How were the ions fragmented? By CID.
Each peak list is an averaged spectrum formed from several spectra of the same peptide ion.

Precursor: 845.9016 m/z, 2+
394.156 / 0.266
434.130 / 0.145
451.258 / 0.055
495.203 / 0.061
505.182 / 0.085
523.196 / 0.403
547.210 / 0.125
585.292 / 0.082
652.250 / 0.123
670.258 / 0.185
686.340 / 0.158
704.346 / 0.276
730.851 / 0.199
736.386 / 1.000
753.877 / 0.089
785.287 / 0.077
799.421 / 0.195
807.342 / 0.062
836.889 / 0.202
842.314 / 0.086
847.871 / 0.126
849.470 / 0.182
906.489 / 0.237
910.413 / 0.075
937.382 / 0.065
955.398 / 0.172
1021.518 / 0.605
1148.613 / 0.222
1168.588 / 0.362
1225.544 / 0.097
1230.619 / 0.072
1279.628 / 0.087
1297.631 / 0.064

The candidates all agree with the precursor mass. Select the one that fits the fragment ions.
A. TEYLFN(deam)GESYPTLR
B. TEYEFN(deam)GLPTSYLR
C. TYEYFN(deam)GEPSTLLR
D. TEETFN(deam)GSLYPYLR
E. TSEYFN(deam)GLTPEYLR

B - TEYEFN(deam)GLPTSYLR. Matches among the b and y ions: 5 for A, 14 for B, 2 for C, 3 for D and 1 for E.

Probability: 0.99
Peak annotations: 736.386 [y6+], 1021.518 [y9+], 523.196 [b4+], 1168.588 [y10+], 394.156 [b3+], 906.489 [y8+], 836.889 [precursor-H2O++], 730.851 [y12++], 670.258 [b5+], 849.470 [y7+], 955.398 [b8+], 652.250 [b5-H2O+], 1279.628 [y11-H2O+], 842.314 [b7+], 505.182 [b4-H2O+], 785.287 [b6+], 937.382 [b8-H2O+], 1297.631 [y11+], 495.203 [a4+], 451.258 [y3+]